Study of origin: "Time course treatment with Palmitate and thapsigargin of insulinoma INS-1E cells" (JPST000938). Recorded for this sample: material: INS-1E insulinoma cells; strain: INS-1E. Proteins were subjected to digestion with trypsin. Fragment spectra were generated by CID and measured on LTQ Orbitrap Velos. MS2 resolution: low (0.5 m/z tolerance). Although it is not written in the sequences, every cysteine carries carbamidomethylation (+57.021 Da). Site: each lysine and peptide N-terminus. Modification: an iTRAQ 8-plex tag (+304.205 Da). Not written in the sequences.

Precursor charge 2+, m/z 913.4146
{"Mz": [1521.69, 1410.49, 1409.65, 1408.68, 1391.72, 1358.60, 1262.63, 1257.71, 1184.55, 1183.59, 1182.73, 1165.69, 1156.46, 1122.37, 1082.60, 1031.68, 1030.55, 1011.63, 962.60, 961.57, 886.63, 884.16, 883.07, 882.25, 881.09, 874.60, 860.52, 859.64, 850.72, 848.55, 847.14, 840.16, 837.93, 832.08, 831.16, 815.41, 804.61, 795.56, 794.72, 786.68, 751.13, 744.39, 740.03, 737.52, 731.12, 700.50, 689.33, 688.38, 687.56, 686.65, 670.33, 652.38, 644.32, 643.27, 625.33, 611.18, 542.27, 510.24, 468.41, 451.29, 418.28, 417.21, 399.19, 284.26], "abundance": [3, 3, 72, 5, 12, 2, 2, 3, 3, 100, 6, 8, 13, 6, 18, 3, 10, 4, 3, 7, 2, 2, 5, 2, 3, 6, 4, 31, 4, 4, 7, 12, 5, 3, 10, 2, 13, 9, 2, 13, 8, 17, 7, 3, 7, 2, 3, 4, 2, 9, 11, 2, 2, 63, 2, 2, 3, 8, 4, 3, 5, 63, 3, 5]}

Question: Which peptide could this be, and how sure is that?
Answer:
1. YTTPEDATPEPGED (confident)

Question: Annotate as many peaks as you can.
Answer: 399.19 [y4-H2O+]; 417.21 [y4+]; 418.28 [y4+ iso1]; 468.41 [b1+]; 625.33 [y6-H2O+]; 643.27 [y6+]; 644.32 [y6+ iso1]; 652.38 [b3-H2O+]; 670.33 [b3+]; 744.39 [y7+]; 815.41 [y8+]; 1011.63 [b6+]; 1082.60 [b7+]; 1156.46 [y11+]; 1165.69 [b8-H2O+]; 1183.59 [b8+]; 1184.55 [b8+ iso1]; 1262.63 [b9-H2O+]; 1358.60 [y13+]; 1391.72 [b10-H2O+]; 1409.65 [b10+]; 1410.49 [b10+ iso1]

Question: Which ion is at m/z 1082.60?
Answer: Identity of m/z 1082.60: b7+ - the first 7 residues (YTTPEDA), charge 1+.

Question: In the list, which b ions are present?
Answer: b1, b3, b6, b7, b8 and b10.

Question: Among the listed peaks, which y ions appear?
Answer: y4, y6, y7, y8, y11 and y13.

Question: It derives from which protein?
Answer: Guanine nucleotide-binding protein G(s) subunit alpha isoforms XLas (Gnas, Q63803, Rattus norvegicus), residues 1068 to 1081 (other genes whose proteins hold it: 1).